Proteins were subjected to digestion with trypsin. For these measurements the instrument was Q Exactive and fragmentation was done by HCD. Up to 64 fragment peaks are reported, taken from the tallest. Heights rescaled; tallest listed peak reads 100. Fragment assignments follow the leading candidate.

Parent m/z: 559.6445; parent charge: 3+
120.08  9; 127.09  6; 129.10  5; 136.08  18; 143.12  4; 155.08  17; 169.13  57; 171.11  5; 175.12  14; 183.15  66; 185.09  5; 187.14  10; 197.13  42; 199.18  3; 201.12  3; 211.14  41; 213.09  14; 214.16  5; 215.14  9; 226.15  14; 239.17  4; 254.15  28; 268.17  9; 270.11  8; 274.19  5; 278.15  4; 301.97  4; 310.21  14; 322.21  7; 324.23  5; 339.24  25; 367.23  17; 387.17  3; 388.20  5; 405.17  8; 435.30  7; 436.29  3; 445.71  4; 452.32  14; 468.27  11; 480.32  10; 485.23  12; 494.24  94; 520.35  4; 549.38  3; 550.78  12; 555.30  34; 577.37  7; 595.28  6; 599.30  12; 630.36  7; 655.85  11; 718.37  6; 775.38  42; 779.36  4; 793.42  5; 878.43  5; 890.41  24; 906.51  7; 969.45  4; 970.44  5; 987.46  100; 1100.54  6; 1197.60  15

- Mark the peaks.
  175.12 is y1 +R | 274.19 is y2 +V | 468.27 is y4 +GH | 555.30 is y5 +S | 278.15 is y5++ | 718.37 is y6 +Y | 775.38 is y7 +G | 388.20 is y7++ | 890.41 is y8 +D | 445.71 is y8++ | 987.46 is y9 +P | 494.24 is y9++ | 1100.54 is y10 +L | 550.78 is y10++ | 1197.60 is y11 +P | 599.30 is y11++ | 655.85 is y12++ +L | 171.11 is b2 +LG | 268.17 is b3 +P | 367.23 is b4 +V | 480.32 is b5 +L | 577.37 is b6 +P | 969.45 is y9-H2O | 970.44 is y9-NH3 | 485.23 is y9-H2O++ | 143.12 is a2 | 339.24 is a4 | 452.32 is a5 | 549.38 is a6 | 127.09 is int(GP-CO) | 155.08 is int(GP) | 169.13 is int(PV-CO) | 183.15 is int(LP-CO) | 185.09 is int(PD-CO) | 197.13 is int(PV) | 211.14 is int(LP) | 213.09 is int(PD) | 254.15 is int(GPV) | 270.11 is int(PDG) | 310.21 is int(PVL) | 324.23 is int(LPL) | 520.35 is int(PVLPL) | 136.08 is Y immonium

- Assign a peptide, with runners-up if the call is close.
  * LGPVLPLPDGYSGHVR - very strong

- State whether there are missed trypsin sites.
  Count: 0.